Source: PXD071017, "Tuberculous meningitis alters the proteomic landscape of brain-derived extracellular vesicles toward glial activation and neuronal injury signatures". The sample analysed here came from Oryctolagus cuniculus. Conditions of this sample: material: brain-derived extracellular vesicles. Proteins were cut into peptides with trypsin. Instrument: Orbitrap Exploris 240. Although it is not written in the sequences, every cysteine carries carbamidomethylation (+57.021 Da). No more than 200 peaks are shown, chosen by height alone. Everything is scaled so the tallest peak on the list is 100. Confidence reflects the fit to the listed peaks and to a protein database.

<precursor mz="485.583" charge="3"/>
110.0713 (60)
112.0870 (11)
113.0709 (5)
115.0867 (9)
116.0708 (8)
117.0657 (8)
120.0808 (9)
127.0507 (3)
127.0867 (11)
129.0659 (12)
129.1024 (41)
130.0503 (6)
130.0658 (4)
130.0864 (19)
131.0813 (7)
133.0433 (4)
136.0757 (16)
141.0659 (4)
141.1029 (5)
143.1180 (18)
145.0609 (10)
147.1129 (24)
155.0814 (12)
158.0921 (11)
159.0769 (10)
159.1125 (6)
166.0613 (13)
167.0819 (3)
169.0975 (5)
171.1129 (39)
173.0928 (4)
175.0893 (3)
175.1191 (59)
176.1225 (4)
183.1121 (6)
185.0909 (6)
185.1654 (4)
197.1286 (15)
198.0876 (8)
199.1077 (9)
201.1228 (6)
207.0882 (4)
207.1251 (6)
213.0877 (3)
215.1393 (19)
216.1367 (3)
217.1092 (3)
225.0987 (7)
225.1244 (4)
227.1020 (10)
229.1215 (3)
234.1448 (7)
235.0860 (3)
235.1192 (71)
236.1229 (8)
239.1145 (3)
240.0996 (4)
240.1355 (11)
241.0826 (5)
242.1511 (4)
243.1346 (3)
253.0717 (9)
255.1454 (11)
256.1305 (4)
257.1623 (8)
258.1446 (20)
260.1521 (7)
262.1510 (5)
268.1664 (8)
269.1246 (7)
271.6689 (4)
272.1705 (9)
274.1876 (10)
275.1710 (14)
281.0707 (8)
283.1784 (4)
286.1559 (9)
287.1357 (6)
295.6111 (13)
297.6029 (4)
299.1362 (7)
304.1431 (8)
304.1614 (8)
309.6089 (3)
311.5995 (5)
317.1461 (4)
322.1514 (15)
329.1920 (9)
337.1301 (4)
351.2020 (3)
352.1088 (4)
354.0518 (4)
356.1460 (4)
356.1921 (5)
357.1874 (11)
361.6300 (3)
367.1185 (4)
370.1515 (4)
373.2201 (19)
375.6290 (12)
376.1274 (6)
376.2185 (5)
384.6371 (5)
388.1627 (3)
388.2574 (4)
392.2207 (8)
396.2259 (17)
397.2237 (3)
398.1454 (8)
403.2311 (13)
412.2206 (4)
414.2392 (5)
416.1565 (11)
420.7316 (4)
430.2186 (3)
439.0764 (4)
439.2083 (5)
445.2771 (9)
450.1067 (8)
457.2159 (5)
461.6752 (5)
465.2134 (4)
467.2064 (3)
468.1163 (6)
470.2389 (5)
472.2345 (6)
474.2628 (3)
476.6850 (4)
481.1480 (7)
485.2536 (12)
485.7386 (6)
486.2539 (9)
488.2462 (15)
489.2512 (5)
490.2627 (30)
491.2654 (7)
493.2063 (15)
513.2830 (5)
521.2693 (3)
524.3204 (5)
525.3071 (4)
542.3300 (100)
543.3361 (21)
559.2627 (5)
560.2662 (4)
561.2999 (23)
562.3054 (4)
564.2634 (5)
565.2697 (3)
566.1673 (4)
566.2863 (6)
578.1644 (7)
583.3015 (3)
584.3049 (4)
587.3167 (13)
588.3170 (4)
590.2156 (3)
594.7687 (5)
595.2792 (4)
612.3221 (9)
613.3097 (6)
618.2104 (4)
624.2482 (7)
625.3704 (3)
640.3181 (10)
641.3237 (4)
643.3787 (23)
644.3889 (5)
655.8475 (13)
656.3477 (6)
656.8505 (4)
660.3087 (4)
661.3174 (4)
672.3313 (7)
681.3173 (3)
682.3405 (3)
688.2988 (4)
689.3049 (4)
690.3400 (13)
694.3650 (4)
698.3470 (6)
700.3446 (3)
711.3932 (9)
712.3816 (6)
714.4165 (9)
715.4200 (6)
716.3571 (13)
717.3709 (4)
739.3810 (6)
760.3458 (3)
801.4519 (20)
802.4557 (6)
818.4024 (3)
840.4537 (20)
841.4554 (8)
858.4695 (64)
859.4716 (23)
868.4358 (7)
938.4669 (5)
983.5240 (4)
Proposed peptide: GSGNRPAVEVDTPR
Assignment confidence: firm
PTMs: none
Molecular formula: C59H99N21O22
Theoretical neutral mass: 1453.7274 Da
Bond coverage: 9 of 13
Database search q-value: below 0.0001
Residues the ladder does not order: G1-S2, G3-R5, P6-A7
Fragment annotation: 175.1191 is y1, 272.1705 is y2, 373.2201 is y3, 488.2462 is y4, 587.3167 is y5, 716.3571 is y6, 983.5240 is y9, 655.8475 is y12^2+, 145.0609 is b2, 640.3181 is b7, 739.3810 is b8, 868.4358 is b9, 158.0921 is y1-NH3, 255.1454 is y2-NH3, 356.1921 is y3-NH3, 470.2389 is y4-H2O, 698.3470 is y6-H2O, 561.2999 is y10-H2O^2+, 127.0507 is b2-H2O, 117.0657 is a2, 612.3221 is a7, 711.3932 is a8, 112.0870 is immonium R-NH3, 176.1225 is y1 13C, 489.2512 is y4 13C, 588.3170 is y5 13C, 641.3237 is b7 13C, 656.3477 is y12^2+ 13C, 656.8505 is y12^2+ 13C2
Probable second peptide in the scan: IGSATPGLQK, charge 2, m/z 486.28; its peaks: 147.1129 is y1, 171.1129 is b2, 258.1446 is b3, 275.1710 is y2, 388.2574 is y3, 445.2771 is y4, 542.3300 is y5, 584.3049 is b7, 643.3787 is y6, 714.4165 is y7, 801.4519 is y8, 858.4695 is y9